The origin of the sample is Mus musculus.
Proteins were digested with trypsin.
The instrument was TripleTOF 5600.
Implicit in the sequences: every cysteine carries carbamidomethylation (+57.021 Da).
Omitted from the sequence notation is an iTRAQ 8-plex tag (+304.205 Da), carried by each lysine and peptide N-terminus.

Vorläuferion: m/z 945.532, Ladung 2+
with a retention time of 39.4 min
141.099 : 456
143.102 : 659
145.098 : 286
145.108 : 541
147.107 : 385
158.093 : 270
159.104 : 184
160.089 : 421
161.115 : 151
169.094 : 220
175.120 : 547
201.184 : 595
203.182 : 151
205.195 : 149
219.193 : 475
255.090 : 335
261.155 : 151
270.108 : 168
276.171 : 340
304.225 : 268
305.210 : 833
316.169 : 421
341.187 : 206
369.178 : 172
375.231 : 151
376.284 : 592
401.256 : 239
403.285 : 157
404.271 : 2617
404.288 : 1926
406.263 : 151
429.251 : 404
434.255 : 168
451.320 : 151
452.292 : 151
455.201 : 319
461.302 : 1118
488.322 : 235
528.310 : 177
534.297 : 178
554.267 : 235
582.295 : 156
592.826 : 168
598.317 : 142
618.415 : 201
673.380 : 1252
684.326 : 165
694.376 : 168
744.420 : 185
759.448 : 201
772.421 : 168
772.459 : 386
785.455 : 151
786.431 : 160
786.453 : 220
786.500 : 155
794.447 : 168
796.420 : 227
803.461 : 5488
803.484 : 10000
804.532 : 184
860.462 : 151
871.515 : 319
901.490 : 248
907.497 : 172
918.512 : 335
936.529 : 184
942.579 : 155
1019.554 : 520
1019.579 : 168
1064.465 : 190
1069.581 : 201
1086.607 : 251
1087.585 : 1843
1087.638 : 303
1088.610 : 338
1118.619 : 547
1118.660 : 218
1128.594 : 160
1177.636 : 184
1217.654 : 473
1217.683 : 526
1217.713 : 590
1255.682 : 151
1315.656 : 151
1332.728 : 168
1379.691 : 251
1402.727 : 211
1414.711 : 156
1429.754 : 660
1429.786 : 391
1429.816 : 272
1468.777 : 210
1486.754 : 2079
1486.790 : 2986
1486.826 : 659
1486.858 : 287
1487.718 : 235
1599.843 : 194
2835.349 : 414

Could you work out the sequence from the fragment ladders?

Precursor at m/z 945.532 and 2+, hence neutral mass 1889.049 Da.

From the C-terminus, the y series, with water plus one proton (19.018) as its origin:
y1 175.120: +156.102 = R
y2 276.171: +101.051 = T
y3 375.231: +99.060 = V
y4 488.322: +113.091 = L/I
y? 803.484: +315.162 = a gap, left open
y? 918.512: +115.028 = D
y? 1019.554: +101.042 = T
y? 1118.619: +99.065 = V
y? 1217.683: +99.064 = V
y? 1332.728: +115.045 = D
y? 1486.790: +154.062 = a gap consistent with G + P
Subtract the last y ion from the whole peptide (MH+): 403.27 = V with the terminal +304.21

b ladder, starting at 1.007 for a proton, read from the N-terminus:
b1 404.288: +403.281 = V with the terminal +304.21
b2 461.302: +57.014 = G
b4 673.380: +212.078 = a gap consistent with D + P
b5 772.459: +99.079 = V
b6 871.515: +99.056 = V
b8 1087.585: +216.070 = a gap consistent with D + T, or E + S
b10 1255.682: +168.097 = a gap consistent with A + P

From b 461.302, y 1332.728 and the neutral mass: 97.03 = P
From b 1255.682, y 488.322 and the neutral mass: 147.06 = F

So far the sequence reads VGPDVVTD<168.097>FLVTR, with masses in place of the unread parts. Each L may be isoleucine.

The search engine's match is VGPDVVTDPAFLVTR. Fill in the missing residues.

Gap 168.097 -> PA (168.090)
The peptide's calculated mass is 1889.057 Da.

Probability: 99%
Identified fragments: 803.484: y7 | 1486.790: y14 | 404.288: b1 | 1087.585: b8 | 673.380: b4 | 461.302: b2 | 305.210: intact tag | 1429.754: y13 | 376.284: a1 | 175.120: y1 | 1118.619: y10 | 1217.683: y11 | 1019.554: y9 | 429.251: int(PAFL) | 772.459: b5 | 276.171: y2 | 918.512: y8 | 871.515: b6 | 158.093: y1-NH3 | 901.490: y8-NH3 | 488.322: y4 | 786.453: y7-NH3 | 1402.727: b11 | 1468.777: y14-H2O | 1069.581: b8-H2O | 936.529: p-H2O 2+ | 369.178: int(GPDV) | 1332.728: y12 | 270.108: int(GPD) | 375.231: y3 | 785.455: y7-H2O | 1255.682: b10